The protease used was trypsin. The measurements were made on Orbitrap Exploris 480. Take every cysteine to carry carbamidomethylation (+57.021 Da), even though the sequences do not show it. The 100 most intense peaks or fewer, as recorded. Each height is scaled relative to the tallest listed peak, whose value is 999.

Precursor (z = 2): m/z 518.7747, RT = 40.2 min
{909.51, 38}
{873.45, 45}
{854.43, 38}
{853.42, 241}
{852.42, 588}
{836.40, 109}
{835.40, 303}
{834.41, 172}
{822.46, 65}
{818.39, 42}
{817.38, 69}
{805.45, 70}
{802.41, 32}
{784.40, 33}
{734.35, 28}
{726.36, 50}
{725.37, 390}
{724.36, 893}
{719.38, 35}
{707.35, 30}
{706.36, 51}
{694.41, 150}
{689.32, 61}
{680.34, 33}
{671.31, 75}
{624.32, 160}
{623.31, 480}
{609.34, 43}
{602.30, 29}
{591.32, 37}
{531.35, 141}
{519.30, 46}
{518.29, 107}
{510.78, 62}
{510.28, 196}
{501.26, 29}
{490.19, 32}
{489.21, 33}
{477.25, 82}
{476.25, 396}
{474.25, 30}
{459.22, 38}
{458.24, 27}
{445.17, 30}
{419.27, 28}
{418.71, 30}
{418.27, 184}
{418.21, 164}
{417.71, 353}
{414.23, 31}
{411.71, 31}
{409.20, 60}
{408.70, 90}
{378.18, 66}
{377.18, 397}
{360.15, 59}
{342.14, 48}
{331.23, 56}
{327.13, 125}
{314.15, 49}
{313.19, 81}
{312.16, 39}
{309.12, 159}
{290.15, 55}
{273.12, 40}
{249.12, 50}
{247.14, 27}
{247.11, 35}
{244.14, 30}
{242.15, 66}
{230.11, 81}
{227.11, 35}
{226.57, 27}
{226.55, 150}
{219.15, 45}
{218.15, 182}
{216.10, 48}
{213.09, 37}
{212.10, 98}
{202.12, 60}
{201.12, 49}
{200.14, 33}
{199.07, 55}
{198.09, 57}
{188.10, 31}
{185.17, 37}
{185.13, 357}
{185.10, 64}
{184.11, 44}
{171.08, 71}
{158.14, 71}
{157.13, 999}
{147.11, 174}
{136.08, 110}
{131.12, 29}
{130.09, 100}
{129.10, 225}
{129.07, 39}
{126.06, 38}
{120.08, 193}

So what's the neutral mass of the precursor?
1035.535 Da = 2 × (m/z − 1.00728).

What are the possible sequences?
ALQTFVSRD
Reliability: 99%
Competing matches: none close

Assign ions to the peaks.
  120.08 F immonium
  157.13 a2
  158.14 a2 M+1
  185.13 b2
  219.15 int(FV-CO)
  230.11 y4-NH3++
  242.15 int(LQ)
  244.14 int(SR)
  247.14 int(FV)
  249.12 int(TF)
  273.12 y2-NH3
  290.15 y2
  312.16 y5++
  313.19 b3
  377.18 y3
  378.18 y3 M+1
  414.23 b4
  417.71 y7-H2O++
  418.21 y7-H2O++ M+1
  418.71 y7-H2O++ M+2
  458.24 y4-H2O
  459.22 y4-NH3
  474.25 y8-H2O++
  476.25 y4
  477.25 y4 M+1
  623.31 y5
  624.32 y5 M+1
  706.36 y6-H2O
  724.36 y6
  725.37 y6 M+1
  726.36 y6 M+2
  834.41 y7-H2O
  835.40 y7-NH3
  836.40 y7-NH3 M+1
  852.42 y7
  853.42 y7 M+1
  854.43 y7 M+2

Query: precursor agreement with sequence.
By calculation the m/z is 518.7747, which means an error of -0.1 ppm.

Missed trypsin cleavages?
Yes; the enzyme missed 1, after R8.

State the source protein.
Ribosome-associated protein Y (PSrp-1) (Ferpe_0644, H9UB80), residues 30 to 38.

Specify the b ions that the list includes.
b2, b3 and b4.